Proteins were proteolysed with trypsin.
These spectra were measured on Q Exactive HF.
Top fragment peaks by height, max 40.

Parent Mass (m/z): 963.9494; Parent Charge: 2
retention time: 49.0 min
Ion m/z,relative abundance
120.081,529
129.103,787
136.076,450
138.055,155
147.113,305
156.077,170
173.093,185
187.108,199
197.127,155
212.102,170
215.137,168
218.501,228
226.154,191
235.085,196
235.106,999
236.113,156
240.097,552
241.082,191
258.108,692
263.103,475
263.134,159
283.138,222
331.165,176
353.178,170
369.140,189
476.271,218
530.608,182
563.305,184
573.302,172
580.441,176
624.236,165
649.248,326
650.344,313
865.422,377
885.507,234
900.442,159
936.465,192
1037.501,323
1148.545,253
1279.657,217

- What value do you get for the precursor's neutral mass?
  (m/z − 1.00728) × 2 = 1925.884 Da.

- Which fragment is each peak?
  147.113: y1
476.271: y4
563.305: y5
865.422: y8
936.465: y9
1037.501: y10
263.103: b2
649.248: b5
129.103: y1-18
1148.545: y11-17
235.106: a2
120.081: imm(F)

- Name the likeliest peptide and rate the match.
  DFEQEIQTASQSSSLEK
Chance of being right: 99%

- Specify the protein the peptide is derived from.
  Actin, gamma (ABL_03994, A0A124BX30, Aspergillus niger), residues 222 to 238 (other genes whose proteins hold it: 7).